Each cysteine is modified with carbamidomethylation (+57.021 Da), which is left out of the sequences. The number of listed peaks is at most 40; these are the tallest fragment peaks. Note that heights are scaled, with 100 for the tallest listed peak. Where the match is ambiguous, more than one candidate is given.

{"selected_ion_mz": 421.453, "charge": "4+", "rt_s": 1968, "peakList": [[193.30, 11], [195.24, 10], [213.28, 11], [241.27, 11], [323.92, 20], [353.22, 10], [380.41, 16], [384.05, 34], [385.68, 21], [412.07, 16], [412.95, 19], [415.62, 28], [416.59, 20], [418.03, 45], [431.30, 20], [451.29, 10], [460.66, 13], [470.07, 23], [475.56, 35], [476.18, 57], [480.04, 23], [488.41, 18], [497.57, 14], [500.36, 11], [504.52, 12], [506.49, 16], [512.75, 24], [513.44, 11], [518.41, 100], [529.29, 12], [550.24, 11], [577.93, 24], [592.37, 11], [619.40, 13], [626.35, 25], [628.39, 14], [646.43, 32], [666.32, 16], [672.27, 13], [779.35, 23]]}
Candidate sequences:
- EECDRYALKSQQR (confident, 99%)
Theoretical neutral mass: 1681.7842 Da
Explained intensity: 36%
Bonds covered: 7 of 12
Protein: 3-ketoacyl-CoA thiolase, mitochondrial (ACAA2, A0A6J0VCB2)
Residues: 177-189
Species: Pogona vitticeps
Fragment matches: y3 431.30, y4 518.41, y5 646.43, y5^2 323.92, y6^2 380.41, y8^2 497.57, y9^3 384.05, y11^3 475.56, y4-H2O 500.36, y5-H2O 628.39, b5-H2O 672.27

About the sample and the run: The sample material stems from Pogona vitticeps. The sample was digested using trypsin. Analysis was carried out on Orbitrap Fusion Lumos. Fragment masses are of low resolution, good to about 0.5 m/z.